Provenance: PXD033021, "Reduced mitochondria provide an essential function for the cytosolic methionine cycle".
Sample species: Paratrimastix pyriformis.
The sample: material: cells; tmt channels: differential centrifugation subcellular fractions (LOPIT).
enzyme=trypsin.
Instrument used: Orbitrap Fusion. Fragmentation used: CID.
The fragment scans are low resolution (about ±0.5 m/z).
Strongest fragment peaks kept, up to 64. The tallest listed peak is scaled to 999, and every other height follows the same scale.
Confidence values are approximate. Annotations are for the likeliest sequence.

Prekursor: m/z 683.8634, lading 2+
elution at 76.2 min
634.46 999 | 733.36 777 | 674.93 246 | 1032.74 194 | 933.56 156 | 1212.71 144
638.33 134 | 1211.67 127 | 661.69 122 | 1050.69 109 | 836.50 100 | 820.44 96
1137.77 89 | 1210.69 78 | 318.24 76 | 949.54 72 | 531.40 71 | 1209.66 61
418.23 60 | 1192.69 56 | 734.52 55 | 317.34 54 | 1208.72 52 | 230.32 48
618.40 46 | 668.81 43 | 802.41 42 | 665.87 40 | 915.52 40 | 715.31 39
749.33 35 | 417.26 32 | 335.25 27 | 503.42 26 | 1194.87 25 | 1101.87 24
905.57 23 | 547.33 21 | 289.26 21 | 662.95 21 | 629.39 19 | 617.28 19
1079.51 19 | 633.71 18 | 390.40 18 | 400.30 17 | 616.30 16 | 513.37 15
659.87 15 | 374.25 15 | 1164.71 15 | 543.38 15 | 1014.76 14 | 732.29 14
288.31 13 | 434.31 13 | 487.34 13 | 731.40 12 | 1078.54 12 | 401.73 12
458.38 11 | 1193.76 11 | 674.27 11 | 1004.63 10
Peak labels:
m/z 289.26: a1
m/z 317.34: b1
m/z 335.25: y2
m/z 417.26: y3-NH3
m/z 418.23: b2
m/z 503.42: a3
m/z 531.40: b3
m/z 547.33: y4
m/z 618.40: b4
m/z 634.46: y5
m/z 674.93: precursor-H2O(2+)
m/z 715.31: b5-H2O
m/z 733.36: b5
m/z 734.52: b5 13C
m/z 749.33: y6
m/z 802.41: b6-H2O
m/z 820.44: b6
m/z 836.50: y7
m/z 905.57: a7
m/z 915.52: b7-H2O
m/z 933.56: b7
m/z 949.54: y8
m/z 1032.74: b8
m/z 1050.69: y9
m/z 1192.69: b9
m/z 1193.76: b9 13C
Best candidate: (tmt)-STLSDSLVC(cam)R
ID confidence: 99%
Other contenders: none
Mods: a TMT 6/10/11-plex tag on the N-terminus and carbamidomethylation on C9 | Calculated monoisotopic mass: 1365.7125 Da | Bond coverage: 9 of 9 | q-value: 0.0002 | Protein's organism: Paratrimastix pyriformis | Precursor neutral mass: 1365.712 Da | Order not shown by the fragments: none